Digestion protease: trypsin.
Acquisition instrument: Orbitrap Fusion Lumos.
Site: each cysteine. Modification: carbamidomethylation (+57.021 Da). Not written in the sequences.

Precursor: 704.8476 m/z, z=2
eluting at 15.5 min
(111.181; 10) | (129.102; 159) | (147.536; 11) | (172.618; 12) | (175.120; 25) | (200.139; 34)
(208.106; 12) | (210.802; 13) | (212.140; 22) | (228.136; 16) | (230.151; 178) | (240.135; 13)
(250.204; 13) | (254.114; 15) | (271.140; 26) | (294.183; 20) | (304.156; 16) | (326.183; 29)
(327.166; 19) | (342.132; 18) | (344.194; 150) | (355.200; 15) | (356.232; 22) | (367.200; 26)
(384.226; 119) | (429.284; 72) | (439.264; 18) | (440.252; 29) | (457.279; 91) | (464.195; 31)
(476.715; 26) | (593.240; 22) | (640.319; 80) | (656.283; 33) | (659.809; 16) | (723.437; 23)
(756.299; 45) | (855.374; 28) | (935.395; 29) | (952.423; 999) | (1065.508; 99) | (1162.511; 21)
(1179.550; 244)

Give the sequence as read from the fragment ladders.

Charge 2+ and m/z 704.8476 put the neutral mass of the precursor at 1407.681 Da.

y series read C-terminus first; origin at water plus a proton (19.018):
y1 175.120: +156.102 = R
y3 464.195: +289.075 = possibly C(+57.02) + E (order not shown)
y4 593.240: +129.045 = E
y5 756.299: +163.059 = Y
y6 855.374: +99.075 = V
y7 952.423: +97.049 = P
y8 1065.508: +113.085 = L/I
y9 1179.550: +114.042 = N
Step from the last y ion to MH+: 229.14 = possibly K + T (order not shown)

Stepping through the b ions from the N-terminus, beginning from a proton (1.007):
b2 230.151: +229.144 = possibly K + T (order not shown)
b3 344.194: +114.043 = N
b4 457.279: +113.085 = L/I

What the steps support is (229.144 Da)NLPVYE(289.075 Da)R; they leave the rest open. Each L may be isoleucine.

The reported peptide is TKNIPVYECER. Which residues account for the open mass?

229.144: TK, 229.143 by calculation
289.075: C[+57.0215]E, 289.073 by calculation
Peptide mass: 1407.682 Da (calculated).

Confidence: high
Interpreted peaks:
| m/z | ion |
|---|---|
| 175.120 | y1 |
| 200.139 | internal NI-CO |
| 212.140 | b2-H2O |
| 228.136 | internal NI |
| 230.151 | b2 |
| 326.183 | b3-H2O |
| 327.166 | b3-NH3 |
| 344.194 | b3 |
| 356.232 | internal KNI |
| 429.284 | a4 |
| 439.264 | b4-H2O |
| 440.252 | b4-NH3 |
| 457.279 | b4 |
| 464.195 | y3 |
| 476.715 | y7++ |
| 593.240 | y4 |
| 756.299 | y5 |
| 855.374 | y6 |
| 935.395 | y7-NH3 |
| 952.423 | y7 |
| 1065.508 | y8 |
| 1179.550 | y9 |